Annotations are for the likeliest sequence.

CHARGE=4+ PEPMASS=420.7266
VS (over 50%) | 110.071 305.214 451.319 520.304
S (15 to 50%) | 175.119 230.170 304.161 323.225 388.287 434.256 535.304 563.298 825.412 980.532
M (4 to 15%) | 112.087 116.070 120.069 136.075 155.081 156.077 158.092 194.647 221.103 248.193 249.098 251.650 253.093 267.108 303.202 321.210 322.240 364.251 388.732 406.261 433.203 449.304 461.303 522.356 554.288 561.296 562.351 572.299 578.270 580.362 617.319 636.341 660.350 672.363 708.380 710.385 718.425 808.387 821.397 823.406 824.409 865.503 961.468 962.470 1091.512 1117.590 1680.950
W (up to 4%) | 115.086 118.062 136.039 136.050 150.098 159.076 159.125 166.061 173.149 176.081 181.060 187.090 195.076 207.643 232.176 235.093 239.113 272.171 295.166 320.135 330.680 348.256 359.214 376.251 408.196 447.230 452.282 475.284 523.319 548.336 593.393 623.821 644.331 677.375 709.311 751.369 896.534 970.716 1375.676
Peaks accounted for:
175.119  y1
304.161  y2
433.203  y3
865.503  y4
980.532  y5
1117.590  y6
623.821  y7²⁺
434.256  b1
563.298  b2
408.196  b4²⁺
158.092  y1-NH3
406.261  a1
535.304  a2
672.363  a3
677.375  int. DK[TMTpro]E
110.071  Imm-H
112.087  Imm-R-NH3
305.214  tag ion
Top hit: [TMTpro]-EEHDK[TMTpro]EER, probability 99%
Modified residues: a TMTpro tag on the N-terminus and a TMTpro tag on K5 | Molecular formula: C58[13C]14H116N16[15N]4O25 | Precursor mass error: +0.1 ppm | Matched intensity: 40% | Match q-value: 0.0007 | Precursor neutral mass: 1678.877 Da | Residues whose order the peaks leave open: none

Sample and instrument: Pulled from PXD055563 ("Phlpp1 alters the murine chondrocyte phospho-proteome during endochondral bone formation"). Sample source (organism): Mus musculus. Sample conditions: material: chondrocytes; extract: total protein (unenriched); fraction: 10. Enzyme: trypsin. The peptides were measured on Orbitrap Fusion Lumos.